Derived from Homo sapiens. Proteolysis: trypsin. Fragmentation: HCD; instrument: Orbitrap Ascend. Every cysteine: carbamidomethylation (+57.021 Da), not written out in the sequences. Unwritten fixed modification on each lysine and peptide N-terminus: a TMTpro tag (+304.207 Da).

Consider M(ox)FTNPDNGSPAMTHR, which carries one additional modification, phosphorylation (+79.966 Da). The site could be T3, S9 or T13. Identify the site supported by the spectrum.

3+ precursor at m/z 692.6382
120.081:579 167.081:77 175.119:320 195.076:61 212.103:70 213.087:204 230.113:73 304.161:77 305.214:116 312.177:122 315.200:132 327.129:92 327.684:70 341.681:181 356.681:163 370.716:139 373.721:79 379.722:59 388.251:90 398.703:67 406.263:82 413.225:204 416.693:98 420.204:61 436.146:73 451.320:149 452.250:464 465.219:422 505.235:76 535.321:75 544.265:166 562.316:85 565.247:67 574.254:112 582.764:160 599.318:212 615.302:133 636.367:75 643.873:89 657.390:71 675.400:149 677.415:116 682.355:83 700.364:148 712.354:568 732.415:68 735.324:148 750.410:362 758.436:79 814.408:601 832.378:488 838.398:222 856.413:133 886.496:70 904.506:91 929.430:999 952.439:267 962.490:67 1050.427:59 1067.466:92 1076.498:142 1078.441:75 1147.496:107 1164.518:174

y3 at 413.225, y4 at 544.265 and y6 at 712.354 can be explained by S9 but not by T13. Ion evidence (b3 at 700.364 and b4 at 814.408) fits S9, not T3. The site is S9, and the peptide is written M(ox)FTNPDNGS(ph)PAMTHR.

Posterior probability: 99%
Labelled peaks: F immonium = 120.081 | y1 = 175.119 | NP internal = 212.103 | PD internal = 213.087 | tag ion = 305.214 | y2 = 312.177 | NPD internal = 327.129 | y6++ = 356.681 | y3 = 413.225 | b1 = 452.250 | b2-CH4SO = 535.321 | y4 = 544.265 | y11-H3PO4++ = 582.764 | b2 = 599.318 | y5 = 615.302 | b3-CH4SO = 636.367 | b3-H2O = 682.355 | b3 = 700.364 | y6 = 712.354 | b4-CH4SO = 750.410 | b4 = 814.408 | y8-H3PO4 = 838.398 | y9-H3PO4 = 952.439 | b6-CH4SO = 962.490 | y10-H3PO4 = 1067.466 | y11-H3PO4 = 1164.518